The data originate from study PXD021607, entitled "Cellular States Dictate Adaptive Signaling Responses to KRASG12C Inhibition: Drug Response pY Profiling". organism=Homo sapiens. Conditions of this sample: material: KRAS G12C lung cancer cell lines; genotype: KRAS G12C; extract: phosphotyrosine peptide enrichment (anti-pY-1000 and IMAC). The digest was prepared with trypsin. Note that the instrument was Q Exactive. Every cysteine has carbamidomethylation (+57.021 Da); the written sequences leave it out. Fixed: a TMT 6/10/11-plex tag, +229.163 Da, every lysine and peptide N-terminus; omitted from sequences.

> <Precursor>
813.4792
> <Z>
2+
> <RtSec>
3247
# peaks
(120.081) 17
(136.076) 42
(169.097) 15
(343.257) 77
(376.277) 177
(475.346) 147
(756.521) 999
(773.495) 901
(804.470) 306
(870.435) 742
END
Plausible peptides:
* LNY[Phospho]GIPAIVK: 90%
Formula: C68[13C]8H127N14[15N]2O20P
Monoisotopic mass: 1624.9359 Da
Error: +4.9 ppm
Matched intensity: 73%
Protein: Junction plakoglobin (JUP, P14923)
Organism: Homo sapiens
Residues whose order the peaks leave open: N2-I5, P6-I8
Annotated peaks: y1 = 376.277, y2 = 475.346, y5 = 756.521, b1 = 343.257, b5 = 870.435, p-H2O++ = 804.470, int(PA) = 169.097, imm. Y = 136.076